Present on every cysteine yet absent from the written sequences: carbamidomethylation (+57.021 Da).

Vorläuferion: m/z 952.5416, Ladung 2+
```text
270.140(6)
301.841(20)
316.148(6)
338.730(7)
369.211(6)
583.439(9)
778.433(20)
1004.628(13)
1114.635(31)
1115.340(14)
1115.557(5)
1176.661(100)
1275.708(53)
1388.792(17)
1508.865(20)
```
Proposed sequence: LSSVELVGDLLFNLTGVK (highly likely, 90%)
PTMs: none | Calculated mass: 1903.0666 Da | Mass error: +1.1 ppm | Intensity explained: 31% | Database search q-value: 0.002 | Species: Sordaria macrospora | Order taken from the database: L1-E5, V7-L11, F12-K18
Peak annotations: 1275.71 -> y12; 778.43 -> y7; 1388.79 -> y13; 369.21 -> b4-18; 270.14 -> b3-18

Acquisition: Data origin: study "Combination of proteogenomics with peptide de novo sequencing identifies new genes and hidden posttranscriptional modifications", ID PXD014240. Source organism: Sordaria macrospora. The sample: strain: R19027 (wild type); genotype: wild type; genome: PRJNA391581; material: mycelium; time: 7 days; medium: BMM liquid medium; method: trypsin digestion, pH 8. Proteins were cut into peptides with trypsin.